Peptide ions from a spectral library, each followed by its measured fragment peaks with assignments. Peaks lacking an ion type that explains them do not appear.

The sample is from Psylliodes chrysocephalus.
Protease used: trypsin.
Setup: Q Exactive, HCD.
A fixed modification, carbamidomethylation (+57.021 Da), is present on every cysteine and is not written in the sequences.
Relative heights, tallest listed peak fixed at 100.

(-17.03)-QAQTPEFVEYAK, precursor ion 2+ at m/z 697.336
982.4889 / 100.0 y8
311.1348 / 95.4 b3
412.1825 / 39.5 b4
491.7475 / 37.5 y8^2
129.1024 / 37.3 y1-H2O
120.0810 / 28.1 imm(F)
756.3937 / 23.7 y6
510.2560 / 21.8 y4
381.2131 / 20.4 y3
147.1127 / 19.6 y1
227.1028 / 18.7 int. PE
101.0714 / 17.6 imm(Q)
374.1705 / 14.7 int. PEF
609.3244 / 14.2 y5
183.0767 / 13.1 b2
218.1505 / 12.9 y2
394.1728 / 12.7 b4-H2O
688.3303 / 12.5 precursor-H2O^2
395.1570 / 12.2 b4-NH3
602.2820 / 12.1 int. PEFVE
136.0759 / 11.7 imm(Y)
885.4358 / 11.6 y7
283.1410 / 11.3 a3
199.1077 / 11.0 int. TP
130.0864 / 10.1 y1-NH3
155.0815 / 9.8 a2
200.1032 / 9.8 int. AQ
1083.5366 / 8.7 y9
212.1030 / 8.5 int. QT-H2O
384.1882 / 8.3 a4
230.1138 / 7.0 int. QT
542.2673 / 6.7 y9^2
202.1185 / 6.6 int. QT-CO
219.1489 / 6.5 int. FV-CO
247.1445 / 6.3 int. FV
473.2380 / 4.4 int. PEFV
620.2678 / 4.1 b6-H2O
Certainty: secure

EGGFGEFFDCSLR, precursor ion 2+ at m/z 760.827
120.0810 / 100.0 imm(F)
944.4296 / 89.6 y7
1130.4935 / 82.4 y9
797.3606 / 68.7 y6
650.2925 / 46.7 y5
535.2659 / 39.1 y4
430.1717 / 29.9 b5-H2O
244.0926 / 29.5 b3
373.1500 / 25.2 b4-H2O
177.1022 / 25.1 int. GF-CO
1073.4724 / 24.8 y8
175.1191 / 21.3 y1
363.1658 / 21.2 a4
187.0714 / 18.8 b2
334.1396 / 16.9 int. FGE
201.1230 / 14.1 int. SL
169.0607 / 13.9 b2-H2O
375.2361 / 13.2 y3
559.2130 / 13.2 b6-H2O
173.1283 / 13.0 int. SL-CO
205.0977 / 10.9 int. GF
358.2127 / 10.5 y3-NH3
262.1184 / 8.7 int. GGF
391.1585 / 8.5 b4
288.2023 / 7.7 y2
1277.5739 / 7.3 y10
226.0823 / 5.4 b3-H2O
1055.4684 / 5.0 y8-H2O
472.7165 / 4.8 y7^2
159.0766 / 4.2 a2
448.1839 / 4.2 b5
277.1194 / 4.0 int. EF
Certainty: secure

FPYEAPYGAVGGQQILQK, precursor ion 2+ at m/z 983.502
1358.7428 / 100.0 y13
608.2706 / 45.8 b5
537.2363 / 35.2 b4
871.5027 / 34.8 y8
580.2800 / 32.6 a5
147.1126 / 22.9 y1
1429.7815 / 22.5 y14
258.1438 / 19.9 y2-NH3
136.0759 / 19.2 imm(Y)
1095.5117 / 18.5 b10
388.2558 / 17.7 y3
217.1340 / 17.6 a2
245.1291 / 17.4 b2
1098.6315 / 16.9 y11
408.1932 / 14.4 b3
970.5721 / 11.8 y9
257.1609 / 11.7 y2-H2O
679.8769 / 10.8 y13^2
275.1725 / 10.5 y2
1558.8265 / 10.3 y15
Certainty: probable

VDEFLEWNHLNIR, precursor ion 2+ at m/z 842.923
1081.5521 / 100.0 y8
952.5098 / 91.5 y7
344.1447 / 73.5 b3
766.4343 / 62.2 y6
1194.6409 / 54.2 y9
215.1026 / 48.2 b2
652.3905 / 43.8 y5
402.2462 / 35.4 y3
515.3317 / 35.0 y4
392.1448 / 34.0 int. DEF
175.1190 / 31.4 y1
120.0811 / 28.8 imm(F)
491.2134 / 28.4 b4
597.8231 / 25.8 y9^2
793.3854 / 25.0 y12^2
735.8772 / 23.5 y11^2
834.4197 / 23.2 precursor-NH3^2
671.3547 / 22.9 y10^2
463.2192 / 22.5 a4
833.9138 / 17.5 precursor-H2O^2
541.2796 / 14.9 y8^2
505.2271 / 14.8 int. DEFL
604.2895 / 14.6 b5
1341.6915 / 14.3 y10
726.8655 / 13.9 y11-H2O^2
288.2019 / 12.8 y2
187.1070 / 12.5 a2
1063.5354 / 11.8 y8-H2O
935.4756 / 11.1 y7-NH3
390.1992 / 10.4 int. EFL
1064.5178 / 10.2 y8-NH3
468.2459 / 9.3 y7-NH3^2
733.3377 / 9.3 b6
Certainty: secure

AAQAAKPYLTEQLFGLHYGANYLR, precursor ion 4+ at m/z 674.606
655.8364 / 100.0 y11^2
856.4319 / 88.8 y7
993.4900 / 78.7 y8
693.3688 / 72.7 y6
1078.0537 / 71.8 y18^2
712.3784 / 62.5 y12^2
767.8961 / 55.9 y13-NH3^2
891.4530 / 50.5 y15^2
271.1407 / 48.9 b3
497.2478 / 41.5 y8^2
776.4077 / 40.2 y13^2
840.9310 / 38.1 y14^2
582.2999 / 36.5 y10^2
1163.5958 / 36.1 y10
719.3743 / 30.7 y18^3 isotope
809.4302 / 29.0 y21^3 isotope
801.4277 / 28.2 b8
948.4965 / 27.4 y16^2 isotope
1310.6663 / 26.0 y11
914.5101 / 25.7 b9
342.1763 / 24.8 b4
947.9971 / 21.6 y16^2
413.2128 / 20.9 b5
832.4313 / 20.5 y14-H2O^2 isotope
359.1558 / 19.8 int. TEQ
719.0369 / 18.2 y18^3
761.7337 / 14.8 y19^3
502.3050 / 14.0 int. KPYL
831.9319 / 13.5 y14-H2O^2
1069.0566 / 13.4 y18-H2O^2
374.2063 / 13.1 int. PYL
939.4852 / 12.3 y16-NH3^2
809.0952 / 12.1 y21^3
1029.5186 / 11.7 y17^2
785.4168 / 11.4 y20^3
1106.5647 / 11.0 y9
732.3596 / 10.6 int. PYLTEQ
851.7756 / 10.2 y22^3
475.2531 / 10.2 y12^3
1423.7354 / 10.2 y12
Certainty: secure

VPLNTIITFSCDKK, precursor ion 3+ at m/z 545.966
885.4121 / 100.0 y7
120.0810 / 93.8 imm(F)
637.2972 / 74.2 y5
998.4995 / 62.6 y8
784.3645 / 61.6 y6
512.9401 / 59.6 y13^3
426.2352 / 48.1 int. PLNT
275.2070 / 45.0 y2
129.1025 / 44.6 y1-H2O
539.3201 / 36.1 int. PLNTI
525.3018 / 33.9 b5
325.1862 / 33.4 int. PLN
169.1341 / 31.3 a2
768.9101 / 30.2 y13^2
147.1131 / 30.0 y1
443.2075 / 29.3 y7^2
197.1285 / 27.2 b2
329.1805 / 21.5 int. LNT
720.3758 / 21.5 y12^2
550.2646 / 20.6 y4
392.6857 / 20.4 y6^2
663.8384 / 19.9 y11^2
652.3977 / 17.6 int. PLNTII
130.0859 / 14.5 y1-NH3
311.1710 / 13.8 int. LNT-H2O
319.1524 / 8.0 y5^2
620.3809 / 7.7 b6-H2O
363.0938 / 7.6 int. SCD
442.2653 / 7.3 int. LNTI
499.7519 / 7.0 y8^2
424.2523 / 6.9 b4
834.5026 / 6.6 b8-H2O
Certainty: secure